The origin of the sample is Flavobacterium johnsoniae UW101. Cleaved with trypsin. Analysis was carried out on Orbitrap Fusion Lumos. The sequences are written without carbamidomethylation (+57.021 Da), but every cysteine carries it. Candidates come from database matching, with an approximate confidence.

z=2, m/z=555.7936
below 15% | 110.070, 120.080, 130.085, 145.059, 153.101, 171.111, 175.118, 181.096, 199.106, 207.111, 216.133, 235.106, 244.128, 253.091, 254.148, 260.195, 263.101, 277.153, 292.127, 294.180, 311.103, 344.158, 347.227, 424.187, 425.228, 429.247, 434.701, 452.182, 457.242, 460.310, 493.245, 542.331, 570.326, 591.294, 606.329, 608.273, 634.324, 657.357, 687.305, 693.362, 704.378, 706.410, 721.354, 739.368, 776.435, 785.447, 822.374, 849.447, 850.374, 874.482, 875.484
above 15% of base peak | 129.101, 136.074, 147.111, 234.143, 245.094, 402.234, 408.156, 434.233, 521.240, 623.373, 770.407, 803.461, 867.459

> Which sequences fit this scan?
1. SGVPM(ox)YLLSK (0.99)

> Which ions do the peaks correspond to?
* 129.101 = y1-H2O
* 130.085 = y1-NH3
* 136.074 = imm. Y
* 145.059 = b2
* 147.111 = y1
* 216.133 = a3
* 234.143 = y2
* 244.128 = b3
* 245.094 = internal-PM(ox)
* 254.148 = internal-GVP
* 277.153 = internal-YL
* 311.103 = internal-M(ox)Y
* 347.227 = y3
* 402.234 = y7-CH4SO++
* 408.156 = internal-PM(ox)Y
* 424.187 = internal-M(ox)YL
* 425.228 = y7-H2O++
* 434.233 = y7++
* 460.310 = y4
* 521.240 = internal-PM(ox)YL
* 623.373 = y5
* 634.324 = internal-PM(ox)YLL
* 706.410 = y6-CH4SO
* 721.354 = internal-PM(ox)YLLS
* 770.407 = y6
* 803.461 = y7-CH4SO
* 849.447 = y7-H2O
* 867.459 = y7
Likely interfering peptide: YAGIISEVEK, 2+, precursor 554.79. Ions: b2 235.106, b3 292.127, y5 591.294, y6 704.378, y8 874.482